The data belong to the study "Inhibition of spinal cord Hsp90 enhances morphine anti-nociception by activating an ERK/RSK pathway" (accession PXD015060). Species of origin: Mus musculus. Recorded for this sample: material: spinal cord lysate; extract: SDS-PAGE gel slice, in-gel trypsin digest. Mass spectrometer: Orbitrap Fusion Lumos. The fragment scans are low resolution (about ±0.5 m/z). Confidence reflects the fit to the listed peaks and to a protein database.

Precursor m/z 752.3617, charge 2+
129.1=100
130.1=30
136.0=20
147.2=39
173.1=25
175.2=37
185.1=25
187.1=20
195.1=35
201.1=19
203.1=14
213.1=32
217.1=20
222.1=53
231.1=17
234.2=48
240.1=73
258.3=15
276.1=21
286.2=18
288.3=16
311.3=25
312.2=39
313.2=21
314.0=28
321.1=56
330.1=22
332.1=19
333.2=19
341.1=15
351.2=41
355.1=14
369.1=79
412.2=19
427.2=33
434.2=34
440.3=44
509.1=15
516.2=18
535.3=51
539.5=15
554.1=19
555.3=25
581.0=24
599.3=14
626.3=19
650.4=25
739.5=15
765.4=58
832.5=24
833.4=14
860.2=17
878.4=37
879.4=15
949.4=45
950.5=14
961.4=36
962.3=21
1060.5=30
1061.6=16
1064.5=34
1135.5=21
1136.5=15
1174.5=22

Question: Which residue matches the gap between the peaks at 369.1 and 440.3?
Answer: With a residue mass of 71.0, alanine (A) matches the gap of 71.2.

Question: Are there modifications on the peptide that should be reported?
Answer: Yes. On the peptide: cyclisation to pyroglutamate on the N-terminus.

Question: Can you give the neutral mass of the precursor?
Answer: 1502.709 Da, found by subtracting 1.00728 from the m/z and multiplying the difference by 2.

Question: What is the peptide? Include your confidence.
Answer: (-17.03)-QKEADAIDDTLSSK, probability 99%

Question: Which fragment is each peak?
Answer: y1-H2O at 129.1, y1 at 147.2, y2-NH3 at 217.1, b2-H2O at 222.1, y2 at 234.2, b2 at 240.1, y3 at 321.1, a3 at 341.1, b3-H2O at 351.2, b3 at 369.1, a4 at 412.2, y4 at 434.2, b4 at 440.3, y5 at 535.3, b5 at 555.3, b6 at 626.3, y6 at 650.4, b7 at 739.5, y7 at 765.4, y8 at 878.4, y8 M+1 at 879.4, y9 at 949.4, y9 M+1 at 950.5, y10 at 1064.5, y11 at 1135.5, y11 M+1 at 1136.5

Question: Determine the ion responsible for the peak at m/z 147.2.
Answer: The ion y1 gives the peak at m/z 147.2; it corresponds to the last residue (K), charge 1+.